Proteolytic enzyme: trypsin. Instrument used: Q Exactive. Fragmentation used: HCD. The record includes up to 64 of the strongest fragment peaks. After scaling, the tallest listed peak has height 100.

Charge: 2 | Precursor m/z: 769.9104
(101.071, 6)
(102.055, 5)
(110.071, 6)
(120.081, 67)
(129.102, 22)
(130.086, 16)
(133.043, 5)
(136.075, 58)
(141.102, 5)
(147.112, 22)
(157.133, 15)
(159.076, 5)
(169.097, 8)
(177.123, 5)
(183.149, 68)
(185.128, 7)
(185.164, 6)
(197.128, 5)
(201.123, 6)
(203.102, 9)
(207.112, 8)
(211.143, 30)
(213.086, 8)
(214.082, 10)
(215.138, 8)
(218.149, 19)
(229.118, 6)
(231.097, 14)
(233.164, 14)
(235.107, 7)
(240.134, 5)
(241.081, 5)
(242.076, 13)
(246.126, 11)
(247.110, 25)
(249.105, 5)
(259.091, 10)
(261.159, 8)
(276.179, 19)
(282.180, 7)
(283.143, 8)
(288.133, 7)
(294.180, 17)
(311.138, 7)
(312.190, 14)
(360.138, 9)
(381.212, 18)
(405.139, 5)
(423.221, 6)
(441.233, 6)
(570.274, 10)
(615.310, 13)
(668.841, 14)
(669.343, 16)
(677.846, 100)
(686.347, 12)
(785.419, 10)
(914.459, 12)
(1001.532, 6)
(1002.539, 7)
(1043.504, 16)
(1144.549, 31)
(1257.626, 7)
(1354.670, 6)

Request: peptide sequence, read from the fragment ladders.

The precursor is at m/z 769.9104, its charge is 2+, and its neutral mass is 1537.806 Da.

Reading from the C-terminal end, the y series starts at water plus a proton (19.018):
y1 147.112: +128.094 = K
y2 218.149: +71.037 = A
y3 381.212: +163.063 = Y
y5 615.310: +234.098 = a gap that may be A + Y, or F + S, or H + P (this step gives no order)
y6 686.347: +71.037 = A
y7 785.419: +99.072 = V
y8 914.459: +129.040 = E
y9 1043.504: +129.045 = E
y10 1144.549: +101.045 = T
y11 1257.626: +113.077 = L/I
Subtract the last y ion from the whole peptide (MH+): 281.19 = residues not identified by this step

The b ions, taken from the N-terminus, build up from a proton (1.007):
b2 185.128: +184.121 = a gap that may be A + L/I (this step gives no order)
b3 282.180: +97.052 = P

Sequence with mass gaps: [184.121]PLTEEVA[234.098]YAK. Any L could be I.

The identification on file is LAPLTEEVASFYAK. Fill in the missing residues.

- LA: calculated 184.121, observed 184.121
- SF: calculated 234.100, observed 234.098
Peptide mass: 1537.803 Da (calculated).

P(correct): 99%
Explained peaks: E immonium at 102.06, F immonium at 120.08, y1-H2O at 129.10, y1-NH3 at 130.09, Y immonium at 136.08, AP-CO internal at 141.10, y1 at 147.11, a2 at 157.13, AS internal at 159.08, AP internal at 169.10, PL-CO internal at 183.15, b2 at 185.13, LT-H2O internal at 197.13, y2-NH3 at 201.12, TE-CO internal at 203.10, SF-CO internal at 207.11, PL internal at 211.14, TE-H2O internal at 213.09, LT internal at 215.14, y2 at 218.15, EV internal at 229.12, TE internal at 231.10, SF internal at 235.11, EE-H2O internal at 241.08, EE internal at 259.09, b3 at 282.18, FY-CO internal at 283.14, PLT-H2O internal at 294.18, FY internal at 311.14, PLT internal at 312.19, TEE internal at 360.14, y3 at 381.21, PLTE internal at 441.23, PLTEE internal at 570.27, y5 at 615.31, y12-H2O^2+ at 668.84, PLTEEV internal at 669.34, y12^2+ at 677.85, y6 at 686.35, y7 at 785.42, y8 at 914.46, y9 at 1043.50, y10 at 1144.55, y11 at 1257.63